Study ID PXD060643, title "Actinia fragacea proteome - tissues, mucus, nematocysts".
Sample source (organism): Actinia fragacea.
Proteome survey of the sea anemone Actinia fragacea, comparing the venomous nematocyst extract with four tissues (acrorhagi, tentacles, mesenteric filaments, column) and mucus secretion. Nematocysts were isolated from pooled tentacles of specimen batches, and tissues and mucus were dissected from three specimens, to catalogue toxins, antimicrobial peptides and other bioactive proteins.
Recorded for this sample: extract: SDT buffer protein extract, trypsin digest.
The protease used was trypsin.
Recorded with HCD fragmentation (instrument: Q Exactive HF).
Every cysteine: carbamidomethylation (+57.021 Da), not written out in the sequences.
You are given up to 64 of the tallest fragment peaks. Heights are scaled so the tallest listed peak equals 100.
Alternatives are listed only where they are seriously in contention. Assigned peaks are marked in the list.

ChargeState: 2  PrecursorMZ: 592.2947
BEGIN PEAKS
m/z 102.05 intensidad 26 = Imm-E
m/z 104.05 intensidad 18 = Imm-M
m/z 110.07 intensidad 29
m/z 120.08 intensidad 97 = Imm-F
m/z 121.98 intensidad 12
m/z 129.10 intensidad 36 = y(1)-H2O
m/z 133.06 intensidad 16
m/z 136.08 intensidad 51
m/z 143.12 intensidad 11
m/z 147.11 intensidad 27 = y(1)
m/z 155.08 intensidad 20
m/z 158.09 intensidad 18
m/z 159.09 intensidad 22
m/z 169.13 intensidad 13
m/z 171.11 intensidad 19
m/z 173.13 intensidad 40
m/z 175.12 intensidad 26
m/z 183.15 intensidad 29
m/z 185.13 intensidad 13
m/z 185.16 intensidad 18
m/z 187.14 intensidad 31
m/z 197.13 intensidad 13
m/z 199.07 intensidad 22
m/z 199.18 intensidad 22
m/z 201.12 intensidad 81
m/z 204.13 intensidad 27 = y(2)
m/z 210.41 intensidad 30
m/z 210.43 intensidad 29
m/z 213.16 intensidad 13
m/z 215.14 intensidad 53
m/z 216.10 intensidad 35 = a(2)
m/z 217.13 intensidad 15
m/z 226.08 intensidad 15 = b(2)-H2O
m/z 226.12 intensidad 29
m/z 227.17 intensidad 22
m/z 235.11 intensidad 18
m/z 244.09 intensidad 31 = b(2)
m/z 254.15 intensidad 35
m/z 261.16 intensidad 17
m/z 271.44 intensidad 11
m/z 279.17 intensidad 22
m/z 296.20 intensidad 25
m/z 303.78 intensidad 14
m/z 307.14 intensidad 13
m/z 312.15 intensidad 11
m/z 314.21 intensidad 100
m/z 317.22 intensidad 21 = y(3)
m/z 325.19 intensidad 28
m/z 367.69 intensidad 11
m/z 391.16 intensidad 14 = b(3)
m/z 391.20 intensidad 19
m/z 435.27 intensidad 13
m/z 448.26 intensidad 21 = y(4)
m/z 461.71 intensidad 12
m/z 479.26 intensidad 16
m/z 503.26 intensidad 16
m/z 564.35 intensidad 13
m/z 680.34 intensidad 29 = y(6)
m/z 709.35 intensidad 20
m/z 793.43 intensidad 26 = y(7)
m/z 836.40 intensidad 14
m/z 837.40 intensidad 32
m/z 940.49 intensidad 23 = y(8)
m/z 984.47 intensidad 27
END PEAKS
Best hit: NEFLTMMLGK (prob. 99%)
Mods: none
Elemental formula: C52H86N12O15S2
Calculated monoisotopic mass: 1182.5777 Da
Precursor mass error: -2.4 ppm
Intensity explained: 27%
Cleavages seen: 7 of 9
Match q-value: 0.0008
Source protein: Allograft inflammatory factor 1-like isoform X1 (LOC116296482, A0A6P8I5U8)
Precursor neutral mass: 1182.575 Da
Peptide ends: one end was not made by the enzyme
Order not shown by the fragments: N1-E2, T5-M6